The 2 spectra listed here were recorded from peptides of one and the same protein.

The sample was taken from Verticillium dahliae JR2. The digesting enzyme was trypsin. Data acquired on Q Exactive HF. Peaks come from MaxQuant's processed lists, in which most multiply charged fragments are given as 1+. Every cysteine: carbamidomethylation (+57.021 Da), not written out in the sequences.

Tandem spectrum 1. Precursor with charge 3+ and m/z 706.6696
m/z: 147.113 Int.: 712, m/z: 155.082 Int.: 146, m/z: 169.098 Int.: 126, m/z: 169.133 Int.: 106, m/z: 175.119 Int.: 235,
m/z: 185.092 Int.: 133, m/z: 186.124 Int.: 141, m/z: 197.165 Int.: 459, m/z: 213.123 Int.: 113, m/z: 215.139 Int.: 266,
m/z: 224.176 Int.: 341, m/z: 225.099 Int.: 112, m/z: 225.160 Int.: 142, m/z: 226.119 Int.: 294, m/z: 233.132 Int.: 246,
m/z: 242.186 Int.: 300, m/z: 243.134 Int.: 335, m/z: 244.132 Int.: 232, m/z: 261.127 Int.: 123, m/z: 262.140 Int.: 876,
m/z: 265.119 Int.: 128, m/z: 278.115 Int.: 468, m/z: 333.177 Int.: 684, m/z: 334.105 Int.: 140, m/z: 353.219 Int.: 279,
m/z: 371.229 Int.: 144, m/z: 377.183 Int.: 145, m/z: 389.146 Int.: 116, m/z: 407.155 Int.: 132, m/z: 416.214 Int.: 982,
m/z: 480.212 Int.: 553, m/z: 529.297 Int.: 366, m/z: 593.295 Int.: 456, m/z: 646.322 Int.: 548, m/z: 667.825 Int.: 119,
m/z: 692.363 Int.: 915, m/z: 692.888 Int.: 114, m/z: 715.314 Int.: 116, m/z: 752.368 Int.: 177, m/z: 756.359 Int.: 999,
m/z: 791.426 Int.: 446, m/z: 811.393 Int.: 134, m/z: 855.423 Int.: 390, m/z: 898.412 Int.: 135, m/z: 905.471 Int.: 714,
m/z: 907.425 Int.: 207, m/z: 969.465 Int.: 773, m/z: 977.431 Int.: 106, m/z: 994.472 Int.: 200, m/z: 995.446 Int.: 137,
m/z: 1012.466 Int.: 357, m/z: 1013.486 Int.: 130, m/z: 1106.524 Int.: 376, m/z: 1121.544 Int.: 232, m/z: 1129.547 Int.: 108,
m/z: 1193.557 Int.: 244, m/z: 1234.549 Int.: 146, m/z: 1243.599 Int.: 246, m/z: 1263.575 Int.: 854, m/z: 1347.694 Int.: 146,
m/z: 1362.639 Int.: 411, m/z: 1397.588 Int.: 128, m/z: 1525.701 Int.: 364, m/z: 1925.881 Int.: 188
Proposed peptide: KLEYNYNSHNVYIM[Oxidation]ADK, 0.99
Interpreted peaks: 147.11 (y1), 215.14 (internal LE-CO), 224.18 (b2-H2O), 225.10 (internal SH), 225.16 (b2-NH3), 233.13 (internal IM[Oxidation]-CO), 242.19 (b2), 243.13 (internal LE), 244.13 (y2-H2O), 261.13 (internal IM[Oxidation]), 262.14 (y2), 278.12 (internal YN), 333.18 (y3), 334.11 (internal M[Oxidation]AD), 353.22 (b3-H2O), 371.23 (b3), 377.18 (internal NVY), 389.15 (internal EYN-H2O), 407.16 (internal EYN), 416.21 (y4-CH4SO), 480.21 (y4), 529.30 (y5-CH4SO), 593.30 (y5), 692.36 (y6-CH4SO), 756.36 (y6), 791.43 (y7-CH4SO), 811.39 (b6), 855.42 (y7), 905.47 (y8-CH4SO), 907.43 (b7-H2O), 969.47 (y8), 977.43 (b16-H2O^2+), 994.47 (b8-H2O), 995.45 (y16^2+), 1012.47 (b8), 1106.52 (y9), 1193.56 (y10), 1243.60 (y11-CH4SO), 1263.58 (b10), 1362.64 (b11), 1525.70 (b12)

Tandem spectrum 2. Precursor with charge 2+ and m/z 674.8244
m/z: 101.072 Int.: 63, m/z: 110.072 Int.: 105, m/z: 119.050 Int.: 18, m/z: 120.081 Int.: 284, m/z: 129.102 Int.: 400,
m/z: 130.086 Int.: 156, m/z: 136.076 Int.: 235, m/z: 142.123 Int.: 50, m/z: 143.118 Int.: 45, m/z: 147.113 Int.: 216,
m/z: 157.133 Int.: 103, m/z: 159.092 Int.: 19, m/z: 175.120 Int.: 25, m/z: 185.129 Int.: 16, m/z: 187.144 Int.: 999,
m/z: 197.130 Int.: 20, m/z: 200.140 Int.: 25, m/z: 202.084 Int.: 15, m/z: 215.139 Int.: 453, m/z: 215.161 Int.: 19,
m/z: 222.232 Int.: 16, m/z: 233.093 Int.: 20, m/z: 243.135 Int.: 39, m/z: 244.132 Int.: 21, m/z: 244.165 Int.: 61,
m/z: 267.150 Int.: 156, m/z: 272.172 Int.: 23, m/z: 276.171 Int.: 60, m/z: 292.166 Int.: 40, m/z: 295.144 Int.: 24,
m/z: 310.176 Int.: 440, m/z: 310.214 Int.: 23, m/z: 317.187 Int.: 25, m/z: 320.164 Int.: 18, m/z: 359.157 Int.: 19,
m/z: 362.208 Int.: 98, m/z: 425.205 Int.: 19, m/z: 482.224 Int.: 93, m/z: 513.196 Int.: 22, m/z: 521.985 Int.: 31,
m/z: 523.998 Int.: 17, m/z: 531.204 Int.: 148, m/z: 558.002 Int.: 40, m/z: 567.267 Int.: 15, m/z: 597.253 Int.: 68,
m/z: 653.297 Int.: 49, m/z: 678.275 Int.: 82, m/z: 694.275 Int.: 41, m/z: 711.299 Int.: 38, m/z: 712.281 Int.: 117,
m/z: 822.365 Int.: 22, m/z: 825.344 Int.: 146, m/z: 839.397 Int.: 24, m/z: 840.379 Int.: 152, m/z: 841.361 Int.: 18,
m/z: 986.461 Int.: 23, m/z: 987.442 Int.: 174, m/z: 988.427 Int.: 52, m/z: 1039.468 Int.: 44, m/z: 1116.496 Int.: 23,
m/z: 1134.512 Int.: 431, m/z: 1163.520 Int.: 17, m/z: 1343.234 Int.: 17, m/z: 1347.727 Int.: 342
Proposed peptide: TIFFKDDGN[Deamidated]YK, 0.99
Interpreted peaks: 120.08 (imm(F)), 129.10 (y1-H2O), 130.09 (y1-NH3), 136.08 (imm(Y)), 147.11 (y1), 187.14 (a2), 197.13 (b2-H2O), 215.14 (b2), 267.15 (internal FF-CO), 276.17 (internal FK), 292.17 (y2-H2O), 295.14 (internal FF), 310.18 (y2), 359.16 (internal KDD), 362.21 (b3), 425.21 (y3), 482.22 (y4), 597.25 (y5), 694.28 (y6-H2O), 712.28 (y6), 822.37 (y7-H2O), 840.38 (y7), 987.44 (y8), 1039.47 (b9), 1116.50 (y9-H2O), 1134.51 (y9)

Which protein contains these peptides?
Green fluorescent protein (GFP, P42212, Aequorea victoria).

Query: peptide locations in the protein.
TIFFKDDGNYK (97-107), KLEYNYNSHNVYIMADK (140-156).

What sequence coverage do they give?
Residues covered: 28; residues in the protein: 238; coverage: 12%.